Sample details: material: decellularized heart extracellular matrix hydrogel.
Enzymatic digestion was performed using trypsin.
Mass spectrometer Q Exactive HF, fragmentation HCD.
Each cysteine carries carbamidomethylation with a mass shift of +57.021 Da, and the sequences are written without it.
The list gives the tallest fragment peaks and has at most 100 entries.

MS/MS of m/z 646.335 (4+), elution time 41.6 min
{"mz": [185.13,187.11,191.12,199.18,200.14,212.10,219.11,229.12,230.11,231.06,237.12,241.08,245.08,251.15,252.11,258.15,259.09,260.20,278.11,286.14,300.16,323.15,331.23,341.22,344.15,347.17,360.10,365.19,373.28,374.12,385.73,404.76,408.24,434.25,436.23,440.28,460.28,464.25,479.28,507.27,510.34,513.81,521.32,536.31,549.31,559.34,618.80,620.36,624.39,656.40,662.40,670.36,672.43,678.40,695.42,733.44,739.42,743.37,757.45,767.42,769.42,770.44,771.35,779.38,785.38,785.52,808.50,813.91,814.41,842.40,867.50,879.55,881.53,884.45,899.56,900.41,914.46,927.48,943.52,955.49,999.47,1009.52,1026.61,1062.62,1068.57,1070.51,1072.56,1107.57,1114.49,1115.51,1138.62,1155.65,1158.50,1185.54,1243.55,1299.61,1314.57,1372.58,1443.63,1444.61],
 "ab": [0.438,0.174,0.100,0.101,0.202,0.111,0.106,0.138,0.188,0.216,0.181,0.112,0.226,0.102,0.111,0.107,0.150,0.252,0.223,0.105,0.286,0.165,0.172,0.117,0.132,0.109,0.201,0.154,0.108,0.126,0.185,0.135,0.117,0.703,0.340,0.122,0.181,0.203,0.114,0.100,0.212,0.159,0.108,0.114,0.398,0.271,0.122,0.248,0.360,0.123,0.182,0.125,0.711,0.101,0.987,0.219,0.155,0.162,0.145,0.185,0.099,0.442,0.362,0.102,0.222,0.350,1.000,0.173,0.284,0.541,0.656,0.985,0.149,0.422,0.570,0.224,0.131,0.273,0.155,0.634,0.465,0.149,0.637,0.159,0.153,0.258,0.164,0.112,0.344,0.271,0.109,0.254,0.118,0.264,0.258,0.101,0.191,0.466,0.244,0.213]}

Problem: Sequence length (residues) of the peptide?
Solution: 23 amino acid residues.

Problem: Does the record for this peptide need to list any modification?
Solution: No reportable modification.

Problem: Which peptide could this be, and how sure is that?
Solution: LADVDRDGLLDDEEFALANHLIK
Probability correct: 99%

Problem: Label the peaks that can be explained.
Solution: 260.20 [y2]; 373.28 [y3]; 510.34 [y4]; 624.39 [y5]; 695.42 [y6]; 808.50 [y7]; 404.76 [y7^2]; 879.55 [y8]; 440.28 [y8^2]; 1026.61 [y9]; 513.81 [y9^2]; 1155.65 [y10]; 185.13 [b2]; 300.16 [b3]; 670.36 [b6]; 785.38 [b7]; 842.40 [b8]; 955.49 [b9]; 1068.57 [b10]; 678.40 [y6-NH3]; 1138.62 [y10-NH3]; 814.41 [a8]; 927.48 [a9]; 286.14 [ADV internal]; 323.15 [ANH internal]; 344.15 [LDD internal]; 360.10 [DDE internal]; 365.19 [NHL internal]; 374.12 [DEE internal]; 436.23 [LANH internal]